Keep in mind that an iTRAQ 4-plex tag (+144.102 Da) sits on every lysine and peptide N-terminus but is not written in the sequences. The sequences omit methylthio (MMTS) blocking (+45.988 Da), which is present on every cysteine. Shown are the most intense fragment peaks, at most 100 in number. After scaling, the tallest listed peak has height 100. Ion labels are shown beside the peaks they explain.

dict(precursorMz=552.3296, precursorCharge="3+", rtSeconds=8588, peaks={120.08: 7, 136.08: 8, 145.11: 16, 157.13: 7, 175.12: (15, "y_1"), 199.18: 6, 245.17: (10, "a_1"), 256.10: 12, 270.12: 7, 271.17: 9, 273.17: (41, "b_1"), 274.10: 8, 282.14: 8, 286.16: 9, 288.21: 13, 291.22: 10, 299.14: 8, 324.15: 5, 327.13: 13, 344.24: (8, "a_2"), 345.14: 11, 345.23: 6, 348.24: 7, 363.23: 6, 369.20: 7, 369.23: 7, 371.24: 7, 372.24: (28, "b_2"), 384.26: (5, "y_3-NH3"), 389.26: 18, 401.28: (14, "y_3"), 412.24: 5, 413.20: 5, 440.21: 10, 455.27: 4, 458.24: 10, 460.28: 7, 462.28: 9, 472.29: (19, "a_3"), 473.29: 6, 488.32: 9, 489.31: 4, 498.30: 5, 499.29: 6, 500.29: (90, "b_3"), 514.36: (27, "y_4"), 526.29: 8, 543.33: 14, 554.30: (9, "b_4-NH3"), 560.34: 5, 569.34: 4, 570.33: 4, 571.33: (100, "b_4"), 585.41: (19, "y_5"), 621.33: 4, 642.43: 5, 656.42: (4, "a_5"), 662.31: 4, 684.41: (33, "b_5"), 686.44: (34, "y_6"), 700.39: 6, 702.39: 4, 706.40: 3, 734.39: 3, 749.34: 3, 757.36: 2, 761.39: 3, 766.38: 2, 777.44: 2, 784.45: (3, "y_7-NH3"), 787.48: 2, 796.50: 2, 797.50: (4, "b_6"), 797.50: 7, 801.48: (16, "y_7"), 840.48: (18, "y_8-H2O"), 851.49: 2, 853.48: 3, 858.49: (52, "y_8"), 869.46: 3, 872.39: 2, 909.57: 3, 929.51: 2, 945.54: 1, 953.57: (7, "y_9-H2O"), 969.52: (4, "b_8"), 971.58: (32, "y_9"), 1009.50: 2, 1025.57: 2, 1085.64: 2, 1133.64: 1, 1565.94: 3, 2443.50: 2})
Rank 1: QVQAILGDTALILR
Posterior probability: 0.99
Also possible: none
Modified residues: only the fixed ones | Monoisotopic mass: 1653.9899 Da | Precursor error: -13.9 ppm | Matched intensity: 59% | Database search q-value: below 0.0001 | From protein: dTDP-4-dehydrorhamnose reductase (rfbD, A0A2W1K761) | Organism: Acidithiobacillus ferrooxidans | Neutral mass: 1653.967 Da

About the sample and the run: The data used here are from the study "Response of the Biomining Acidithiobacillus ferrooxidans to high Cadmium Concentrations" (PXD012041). Biological source: Acidithiobacillus ferrooxidans ATCC 53993. Recorded for this sample: strain: ATCC 53993; material: cells; itraq mix: control (114), adapted to 100 mM CdSO4 (115), 60 min shock in 75 mM CdSO4 (116). Digested with trypsin. MS instrument: TripleTOF 5600.